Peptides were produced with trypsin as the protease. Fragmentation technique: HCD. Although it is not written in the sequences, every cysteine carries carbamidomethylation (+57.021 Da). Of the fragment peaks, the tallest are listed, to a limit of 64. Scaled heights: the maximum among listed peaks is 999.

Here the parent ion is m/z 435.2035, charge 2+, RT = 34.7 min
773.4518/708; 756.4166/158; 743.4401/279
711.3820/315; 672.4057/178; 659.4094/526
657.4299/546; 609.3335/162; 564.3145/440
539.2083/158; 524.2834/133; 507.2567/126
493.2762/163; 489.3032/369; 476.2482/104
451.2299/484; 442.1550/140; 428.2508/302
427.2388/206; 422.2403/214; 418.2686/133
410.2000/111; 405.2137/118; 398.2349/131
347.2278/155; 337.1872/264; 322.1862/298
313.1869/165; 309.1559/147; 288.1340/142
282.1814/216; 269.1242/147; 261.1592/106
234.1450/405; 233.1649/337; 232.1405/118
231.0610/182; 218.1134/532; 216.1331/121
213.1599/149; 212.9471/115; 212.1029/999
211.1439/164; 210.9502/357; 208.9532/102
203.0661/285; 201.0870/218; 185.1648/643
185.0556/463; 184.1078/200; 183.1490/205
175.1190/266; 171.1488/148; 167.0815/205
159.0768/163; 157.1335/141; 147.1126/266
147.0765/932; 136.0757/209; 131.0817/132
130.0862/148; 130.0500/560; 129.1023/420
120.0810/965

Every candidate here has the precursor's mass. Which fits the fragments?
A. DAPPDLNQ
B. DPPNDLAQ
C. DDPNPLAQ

DDPNPLAQ, option C.

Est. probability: 0.98
Peak identities:
  147.08 y1+
  218.11 y2+
  428.25 y4+
  231.06 b2+
  442.16 b4+
  539.21 b5+
  130.05 y1-NH3+
  201.09 y2-NH3+
  313.19 y3-H2O+
  203.07 a2+